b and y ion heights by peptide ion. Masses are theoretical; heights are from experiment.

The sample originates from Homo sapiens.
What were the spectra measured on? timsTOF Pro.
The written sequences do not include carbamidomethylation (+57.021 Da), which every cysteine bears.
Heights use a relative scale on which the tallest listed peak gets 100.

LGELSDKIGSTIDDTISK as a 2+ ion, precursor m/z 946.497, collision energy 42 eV
1036.516  56% y10;
979.494  12% y9;
856.477  100% b8;
743.393  13% b7;
678.330  24% y6;
563.304  29% y5;
300.155  82% b3;
234.145  28% y2

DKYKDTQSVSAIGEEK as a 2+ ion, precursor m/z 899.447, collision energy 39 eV
1263.606  31% y12;
1047.532  15% y10;
966.453  28% b8;
919.473  29% y9;
879.421  29% b7;
832.441  79% y8;
751.362  44% b6;
733.373  100% y7;
650.314  61% b5;
646.341  100% y6;
575.304  18% y5;
535.287  60% b4;
462.219  28% y4;
405.198  33% y3;
276.155  39% y2

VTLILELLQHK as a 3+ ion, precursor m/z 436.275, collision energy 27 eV
993.609  24% y8;
880.525  88% y7;
767.441  100% y6;
669.418  31% b6;
638.398  39% y5;
604.374  35% y10++;
525.314  67% y4;
497.308  49% y8++;
440.766  50% y7++;
412.230  32% y3;
314.207  24% b3;
284.172  36% y2

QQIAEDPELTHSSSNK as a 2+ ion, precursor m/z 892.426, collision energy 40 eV
1527.729  10% y14;
1343.607  28% y12;
1214.565  10% y11;
1125.542  49% b10;
1099.538  41% y10;
1024.495  41% b9;
1002.485  43% y9;
911.411  10% b8;
873.442  24% y8;
760.358  48% y7;
685.315  23% b6;
659.311  48% y6;
570.288  50% b5;
522.252  49% y5;
441.246  96% b4;
370.208  100% b3;
348.188  23% y3;
261.156  77% y2;
257.124  78% b2

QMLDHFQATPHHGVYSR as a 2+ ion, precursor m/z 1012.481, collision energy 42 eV
1252.618  39% y11;
1072.488  92% b9;
952.475  61% y8;
900.403  46% b7;
855.422  100% y7;
772.345  19% b6;
718.363  42% y6;
625.276  63% b5;
581.304  76% y5;
488.217  80% b4;
373.190  98% b3

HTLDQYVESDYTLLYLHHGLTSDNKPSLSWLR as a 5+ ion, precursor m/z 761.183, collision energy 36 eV
1452.628  1% b12;
1408.722  5% y24++;
1403.728  1% y12;
1365.206  10% y23++;
1351.580  1% b11;
1307.693  6% y22++;
1302.680  1% y11;
1226.161  8% y21++;
1215.648  4% y10;
1188.517  9% b10;
1175.637  9% y20++;
1119.095  10% y19++;
1100.621  9% y9;
1073.490  3% b9;
1062.553  15% y18++;
986.578  9% y8;
986.458  11% b8;
981.021  8% y17++;
924.479  13% y16++;
921.433  5% b15++;
858.483  53% y7;
857.415  15% b7;
855.950  16% y15++;
787.420  16% y14++;
761.430  16% y6;
758.910  11% y13++;
758.347  100% b6;
726.818  8% b12++;
702.367  12% y12++;
674.398  21% y5;
651.844  6% y11++;
608.328  11% y10++;
595.283  84% b5;
594.762  11% b10++;
561.314  7% y4;
550.814  13% y9++;
537.249  9% b9++;
493.793  17% y8++;
493.733  7% b8++;
474.282  8% y3;
467.225  18% b4;
429.745  19% y7++;
429.211  5% b7++;
379.677  15% b6++;
352.198  5% b3;
298.145  11% b5++;
239.114  9% b2

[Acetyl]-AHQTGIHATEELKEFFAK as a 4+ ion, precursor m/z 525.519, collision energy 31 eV
1241.641  8% y10;
1217.555  9% b11;
959.469  18% b9;
882.508  22% y7;
858.422  64% b8;
794.392  23% b14++;
787.385  31% b7;
769.424  51% y6;
729.870  89% b13++;
725.372  69% y12++;
665.823  50% b12++;
656.843  10% y11++;
650.326  50% b6;
641.329  45% y5;
609.281  42% b11++;
570.800  19% y9++;
544.760  58% b10++;
537.242  100% b5;
512.287  23% y4;
506.279  54% y8++;
480.238  60% b9++;
480.220  43% b4;
441.758  40% y7++;
429.714  74% b8++;
394.196  83% b7++;
385.216  41% y6++;
379.172  66% b3;
365.218  57% y3;
251.114  70% b2;
218.150  48% y2

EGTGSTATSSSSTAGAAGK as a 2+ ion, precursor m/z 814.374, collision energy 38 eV
1498.698  7% y18;
1481.635  7% b18;
1424.614  3% b17;
1340.629  7% y16;
1283.607  13% y15;
1225.518  11% b14;
1196.575  23% y14;
1095.528  34% y13;
1053.433  6% b12;
1024.491  100% y12;
923.443  95% y11;
879.369  19% b10;
836.411  67% y10;
792.337  19% b9;
749.379  57% y9;
705.305  33% b8;
662.347  33% y8;
604.257  18% b7;
575.315  40% y7;
533.220  29% b6;
474.267  44% y6;
432.173  51% b5;
403.230  70% y5;
346.208  24% y4;
345.140  15% b4;
288.119  19% b3;
275.171  54% y3;
204.134  11% y2

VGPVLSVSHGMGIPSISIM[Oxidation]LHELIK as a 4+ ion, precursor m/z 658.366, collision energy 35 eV
1121.577  36% b12;
1099.618  59% y9;
1012.586  30% y8;
946.510  12% y17++;
899.502  56% y7;
877.981  29% y16++;
752.466  24% y6;
698.897  58% y12++;
666.361  42% b14++;
652.403  49% b7;
650.371  37% y11++;
639.382  100% y5;
606.855  66% y10++;
550.313  92% y9++;
506.797  33% y8++;
502.324  14% y4;
376.737  28% y6++;
373.281  60% y3;
260.197  65% y2;
254.150  55% b3